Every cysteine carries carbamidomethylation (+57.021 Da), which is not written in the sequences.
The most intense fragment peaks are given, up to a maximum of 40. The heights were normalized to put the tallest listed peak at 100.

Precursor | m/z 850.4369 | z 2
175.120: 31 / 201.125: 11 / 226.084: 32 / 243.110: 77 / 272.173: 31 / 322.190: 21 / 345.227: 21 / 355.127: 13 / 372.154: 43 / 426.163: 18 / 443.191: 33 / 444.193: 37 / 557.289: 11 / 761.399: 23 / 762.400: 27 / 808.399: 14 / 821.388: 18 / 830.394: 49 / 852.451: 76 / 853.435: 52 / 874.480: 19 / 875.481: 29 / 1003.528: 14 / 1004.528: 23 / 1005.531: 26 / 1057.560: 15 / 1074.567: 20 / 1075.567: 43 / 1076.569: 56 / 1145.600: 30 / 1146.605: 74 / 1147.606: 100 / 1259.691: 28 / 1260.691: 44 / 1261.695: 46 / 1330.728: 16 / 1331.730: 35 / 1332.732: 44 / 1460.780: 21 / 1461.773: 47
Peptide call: NQEAIAAEIGFFHPR (good, 90%)
Formula: C77H114N22O22
Precursor mass error: +6.7 ppm
Backbone bonds with an ion: 5 of 14
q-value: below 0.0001
Measured neutral mass: 1698.859 Da
Peak labels:
y1: 175.12
y2: 272.17
b2: 243.11
b3: 372.15
b4: 443.19
b2-NH3: 226.08
b3-NH3: 355.13
b4-NH3: 426.16

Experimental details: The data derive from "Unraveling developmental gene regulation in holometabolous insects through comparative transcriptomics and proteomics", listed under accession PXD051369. Organism(s): Bombyx mori. Sample conditions: material: whole animal; time: egg, freshly laid (white); stage: egg. Protease: trypsin. Run on Orbitrap Exploris 480, fragmented with HCD.